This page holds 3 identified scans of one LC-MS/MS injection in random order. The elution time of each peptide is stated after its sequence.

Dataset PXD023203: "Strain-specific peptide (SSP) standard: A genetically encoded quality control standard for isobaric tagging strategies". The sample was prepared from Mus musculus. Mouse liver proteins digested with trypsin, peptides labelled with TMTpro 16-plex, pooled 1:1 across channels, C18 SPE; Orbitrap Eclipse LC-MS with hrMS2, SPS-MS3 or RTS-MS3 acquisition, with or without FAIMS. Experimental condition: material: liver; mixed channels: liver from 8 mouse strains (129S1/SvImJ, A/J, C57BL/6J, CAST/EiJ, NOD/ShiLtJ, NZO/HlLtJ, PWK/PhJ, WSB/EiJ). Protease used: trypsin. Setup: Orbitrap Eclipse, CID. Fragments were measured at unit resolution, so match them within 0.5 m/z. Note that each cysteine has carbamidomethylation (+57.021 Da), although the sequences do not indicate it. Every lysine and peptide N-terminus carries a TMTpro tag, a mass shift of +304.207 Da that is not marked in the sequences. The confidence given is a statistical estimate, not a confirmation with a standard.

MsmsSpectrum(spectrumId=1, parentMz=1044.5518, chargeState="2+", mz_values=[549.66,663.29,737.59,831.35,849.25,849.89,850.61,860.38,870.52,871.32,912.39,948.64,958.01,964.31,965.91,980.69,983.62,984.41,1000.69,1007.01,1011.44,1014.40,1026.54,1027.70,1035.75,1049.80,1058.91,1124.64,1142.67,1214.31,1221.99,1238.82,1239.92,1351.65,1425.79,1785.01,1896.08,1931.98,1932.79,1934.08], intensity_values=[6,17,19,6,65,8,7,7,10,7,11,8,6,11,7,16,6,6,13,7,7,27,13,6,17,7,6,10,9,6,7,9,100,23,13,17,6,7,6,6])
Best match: KHHLDGETEEER 0.99
Fragment matches: 663.29 (y5+), 737.59 (b1+), 831.35 (y7-H2O+), 849.25 (y7+), 948.64 (b11-H2O++), 964.31 (y8+), 983.62 (a3+), 1011.44 (b3+), 1035.75 (precursor-H2O++), 1124.64 (b4+), 1239.92 (b5+), 1351.65 (y11+), 1425.79 (b7+), 1785.01 (b10+), 1896.08 (b11-H2O+)
Elution time: 6.7 minutes

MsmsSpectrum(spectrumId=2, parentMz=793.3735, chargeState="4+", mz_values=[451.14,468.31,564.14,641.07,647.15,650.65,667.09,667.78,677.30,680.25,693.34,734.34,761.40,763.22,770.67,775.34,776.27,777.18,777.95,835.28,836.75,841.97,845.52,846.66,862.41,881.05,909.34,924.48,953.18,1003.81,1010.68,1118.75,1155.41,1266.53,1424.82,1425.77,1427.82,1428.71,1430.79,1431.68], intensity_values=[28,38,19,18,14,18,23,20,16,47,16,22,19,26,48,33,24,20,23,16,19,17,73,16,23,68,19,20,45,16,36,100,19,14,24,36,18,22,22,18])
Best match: PSGTSQCEDGSAGGFQHLDMHSEK 0.99
Fragment matches: 451.14 (y1+), 468.31 (y5++), 564.14 (y12+++), 647.15 (b4+), 734.34 (b5+), 770.67 (y18+++), 845.52 (y12++), 862.41 (b6+), 881.05 (y13++), 924.48 (y14++), 953.18 (y15++), 1010.68 (y16++), 1118.75 (b19++), 1155.41 (y18++), 1266.53 (b9+), 1428.71 (y9+)
Elution time: 49.9 minutes

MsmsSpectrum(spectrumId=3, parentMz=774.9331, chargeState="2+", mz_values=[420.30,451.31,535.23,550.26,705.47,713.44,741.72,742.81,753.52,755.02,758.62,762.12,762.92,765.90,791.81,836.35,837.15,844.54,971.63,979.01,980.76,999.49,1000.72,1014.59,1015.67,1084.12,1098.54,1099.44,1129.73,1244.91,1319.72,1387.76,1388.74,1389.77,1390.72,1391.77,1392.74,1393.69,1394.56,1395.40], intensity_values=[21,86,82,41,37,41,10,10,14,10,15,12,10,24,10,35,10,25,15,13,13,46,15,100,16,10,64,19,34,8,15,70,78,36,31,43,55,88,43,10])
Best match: DDGLMYVK 0.99
Fragment matches: 420.30 (b1+), 451.31 (y1+), 535.23 (b2+), 550.26 (y2+), 705.47 (b4+), 713.44 (y3+), 765.90 (precursor-H2O++), 836.35 (b5+), 837.15 (b5+ iso1), 844.54 (y4+), 999.49 (b6+), 1014.59 (y6+), 1015.67 (y6+ iso1), 1098.54 (b7+), 1099.44 (b7+ iso1), 1129.73 (y7+)
Elution time: 75.0 minutes